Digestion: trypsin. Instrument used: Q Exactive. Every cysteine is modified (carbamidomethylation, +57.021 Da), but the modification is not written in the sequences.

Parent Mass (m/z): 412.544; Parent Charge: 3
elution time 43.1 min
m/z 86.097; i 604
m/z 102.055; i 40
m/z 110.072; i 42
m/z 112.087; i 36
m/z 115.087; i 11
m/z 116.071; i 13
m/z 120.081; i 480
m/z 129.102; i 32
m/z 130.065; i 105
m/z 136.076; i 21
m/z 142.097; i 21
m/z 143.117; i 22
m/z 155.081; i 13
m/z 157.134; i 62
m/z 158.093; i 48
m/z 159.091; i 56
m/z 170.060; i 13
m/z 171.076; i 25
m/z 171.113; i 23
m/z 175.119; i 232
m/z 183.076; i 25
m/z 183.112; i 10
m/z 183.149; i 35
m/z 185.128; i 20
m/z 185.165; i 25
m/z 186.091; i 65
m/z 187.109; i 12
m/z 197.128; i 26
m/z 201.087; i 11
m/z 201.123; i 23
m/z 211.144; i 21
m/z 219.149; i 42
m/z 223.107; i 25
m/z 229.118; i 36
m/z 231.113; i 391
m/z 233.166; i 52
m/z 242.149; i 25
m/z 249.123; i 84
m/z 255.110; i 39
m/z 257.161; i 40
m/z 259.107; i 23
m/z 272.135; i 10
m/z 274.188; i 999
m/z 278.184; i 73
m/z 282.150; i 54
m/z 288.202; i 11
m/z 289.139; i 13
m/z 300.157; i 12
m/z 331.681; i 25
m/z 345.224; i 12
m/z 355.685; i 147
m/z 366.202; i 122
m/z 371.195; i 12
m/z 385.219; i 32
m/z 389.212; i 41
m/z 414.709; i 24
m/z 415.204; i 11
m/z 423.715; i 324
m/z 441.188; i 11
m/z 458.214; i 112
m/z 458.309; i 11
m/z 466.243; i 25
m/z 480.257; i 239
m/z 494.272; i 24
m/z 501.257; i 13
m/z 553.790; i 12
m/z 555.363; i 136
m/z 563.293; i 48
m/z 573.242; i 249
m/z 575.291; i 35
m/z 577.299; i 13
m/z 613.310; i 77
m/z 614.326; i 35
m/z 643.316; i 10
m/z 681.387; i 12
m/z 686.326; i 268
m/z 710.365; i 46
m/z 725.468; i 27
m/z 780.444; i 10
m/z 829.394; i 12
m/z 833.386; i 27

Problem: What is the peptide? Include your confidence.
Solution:
1. EFLDRWDVR (99%)

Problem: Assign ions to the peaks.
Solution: imm. L/I = 86.097, a1 = 102.055, imm. R-NH3 = 112.087, imm. F = 120.081, y1-NH3 = 158.093, imm. W = 159.091, y1 = 175.119, int. LD-CO = 201.123, int. LD = 229.118, a2 = 249.123, y2-NH3 = 257.161, b2-H2O = 259.107, int. DR = 272.135, y2 = 274.188, y5(2+) = 366.202, int. LDR = 385.219, y3 = 389.212, y6-H2O(2+) = 414.709, b6-H2O(2+) = 415.204, y6(2+) = 423.715, int. DRW = 458.214, y7(2+) = 480.257, y8(2+) = 553.790, int. DRWD = 573.242, y4 = 575.291, b5-H2O = 643.316, b6-H2O = 829.394
Probably co-isolated: VGLPLVAR [z=2] - y3 = 345.224, y4 = 458.309, y5 = 555.363, y7 = 725.468